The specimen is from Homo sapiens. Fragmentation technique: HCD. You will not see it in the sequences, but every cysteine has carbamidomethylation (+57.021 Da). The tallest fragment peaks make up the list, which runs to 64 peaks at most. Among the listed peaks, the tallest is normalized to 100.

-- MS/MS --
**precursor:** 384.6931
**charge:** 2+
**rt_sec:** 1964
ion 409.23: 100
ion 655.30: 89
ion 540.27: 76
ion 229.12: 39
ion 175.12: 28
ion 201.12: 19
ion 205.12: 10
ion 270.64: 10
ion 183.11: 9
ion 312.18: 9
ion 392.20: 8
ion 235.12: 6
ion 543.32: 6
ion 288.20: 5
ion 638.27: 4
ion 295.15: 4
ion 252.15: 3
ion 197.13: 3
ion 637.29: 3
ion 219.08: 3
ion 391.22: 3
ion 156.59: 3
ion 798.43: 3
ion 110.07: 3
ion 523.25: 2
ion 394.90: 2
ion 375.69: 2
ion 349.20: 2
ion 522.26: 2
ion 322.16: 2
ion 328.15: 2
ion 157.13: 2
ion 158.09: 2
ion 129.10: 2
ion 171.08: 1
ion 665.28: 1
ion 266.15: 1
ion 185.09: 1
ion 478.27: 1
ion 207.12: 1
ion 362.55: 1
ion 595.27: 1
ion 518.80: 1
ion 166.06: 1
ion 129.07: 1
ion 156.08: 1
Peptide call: IDMPHR [very high]
Modified residues: none
Calculated monoisotopic mass: 767.3748 Da
Precursor neutral mass: 767.372 Da
Residues the ladder does not order: none
Fragment ions:
- Imm-H, 110.07
- y1-NH3, 158.09
- y1, 175.12
- a2, 201.12
- int(PH-CO), 207.12
- b2, 229.12
- int(PH), 235.12
- y4^2, 270.64
- y2-NH3, 295.15
- y2, 312.18
- y5^2, 328.15
- prec-H2O^2, 375.69
- y3-H2O, 391.22
- y3-NH3, 392.20
- y3, 409.23
- y4-H2O, 522.26
- y4-NH3, 523.25
- y4, 540.27
- y5-H2O, 637.29
- y5-NH3, 638.27
- y5, 655.30